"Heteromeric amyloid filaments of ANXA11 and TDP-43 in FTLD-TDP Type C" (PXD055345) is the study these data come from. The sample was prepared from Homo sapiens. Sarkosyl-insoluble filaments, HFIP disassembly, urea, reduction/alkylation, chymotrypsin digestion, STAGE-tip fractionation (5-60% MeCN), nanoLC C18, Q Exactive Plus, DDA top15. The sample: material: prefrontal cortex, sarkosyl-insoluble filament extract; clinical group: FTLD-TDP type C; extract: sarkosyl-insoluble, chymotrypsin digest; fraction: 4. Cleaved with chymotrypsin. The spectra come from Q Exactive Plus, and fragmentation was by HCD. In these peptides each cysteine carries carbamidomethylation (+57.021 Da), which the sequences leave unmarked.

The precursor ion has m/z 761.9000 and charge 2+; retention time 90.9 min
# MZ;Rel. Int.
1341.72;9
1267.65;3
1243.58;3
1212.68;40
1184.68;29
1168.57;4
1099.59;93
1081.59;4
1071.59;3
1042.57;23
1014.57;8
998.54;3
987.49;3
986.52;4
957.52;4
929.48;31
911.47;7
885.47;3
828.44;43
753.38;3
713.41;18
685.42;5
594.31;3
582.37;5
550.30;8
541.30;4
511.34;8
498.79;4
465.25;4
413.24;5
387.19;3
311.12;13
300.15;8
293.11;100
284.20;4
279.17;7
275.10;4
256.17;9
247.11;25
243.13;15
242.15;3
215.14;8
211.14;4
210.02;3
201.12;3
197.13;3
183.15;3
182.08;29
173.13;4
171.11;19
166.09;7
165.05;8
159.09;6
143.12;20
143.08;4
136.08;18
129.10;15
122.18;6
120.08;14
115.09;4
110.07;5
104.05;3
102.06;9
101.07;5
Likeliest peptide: AAIVRAMDTLGIEY [confident, 99%]
Chemical formula: C67H111N17O21S | Calculated mass: 1521.7861 Da | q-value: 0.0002 | Observed mass: 1521.785 Da
What each peak is: 102.06 [immonium E]; 104.05 [immonium M]; 115.09 [a2]; 136.08 [immonium Y]; 143.08 [b2]; 143.12 [LG-CO internal]; 171.11 [LG internal]; 182.08 [y1]; 197.13 [TL-H2O internal]; 215.14 [TL internal]; 243.13 [IE internal]; 256.17 [b3]; 284.20 [AIV internal]; 293.11 [y2-H2O]; 300.15 [GIE internal]; 311.12 [y2]; 387.19 [DTLG internal]; 413.24 [LGIE internal]; 465.25 [b9^2]; 511.34 [b5]; 541.30 [b11-H2O^2]; 550.30 [b11^2]; 582.37 [b6]; 594.31 [y5]; 685.42 [a7]; 713.41 [b7]; 753.38 [precursor-NH3^2]; 828.44 [b8]; 911.47 [b9-H2O]; 929.48 [b9]; 1042.57 [b10]; 1071.59 [a11]; 1081.59 [b11-H2O]; 1099.59 [b11]; 1168.57 [y10]; 1184.68 [a12]; 1212.68 [b12]; 1267.65 [y11]; 1341.72 [b13]